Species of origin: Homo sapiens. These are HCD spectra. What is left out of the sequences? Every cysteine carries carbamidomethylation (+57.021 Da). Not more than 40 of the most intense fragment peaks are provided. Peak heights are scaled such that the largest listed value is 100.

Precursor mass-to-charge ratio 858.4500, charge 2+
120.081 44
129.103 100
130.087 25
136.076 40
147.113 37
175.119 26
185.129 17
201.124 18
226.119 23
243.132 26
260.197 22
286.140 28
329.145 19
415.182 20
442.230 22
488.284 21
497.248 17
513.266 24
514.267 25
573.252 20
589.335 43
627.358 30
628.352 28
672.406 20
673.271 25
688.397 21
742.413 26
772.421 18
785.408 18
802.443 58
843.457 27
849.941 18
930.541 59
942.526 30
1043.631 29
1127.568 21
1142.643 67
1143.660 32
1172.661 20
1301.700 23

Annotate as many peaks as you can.
147.11: y1 +K; 260.20: y2 +L; 488.28: y4 +NN; 589.34: y5 +T; 688.40: y6 +V; 802.44: y7 +N; 930.54: y8 +K; 1043.63: y9 +L; 1172.66: y10 +E; 1301.70: y11 +E; 772.42: y13 2+ +LE; 286.14: b2 +(+43.01)-EL; 415.18: b3 +E; 673.27: b5 +EE; 1127.57: b9; 129.10: y1-H2O; 130.09: y1-NH3; 785.41: y7-NH3; 849.94: precursor-NH3 2+; 201.12: int(VT); 243.13: int(LE)

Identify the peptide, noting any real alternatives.
(+43.01)-ELEEELKNVTNNLK 99%

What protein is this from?
Tropomyosin alpha-3 chain (TPM3, P06753), residues 193 to 206.

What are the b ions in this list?
b2, b3, b5 and b9.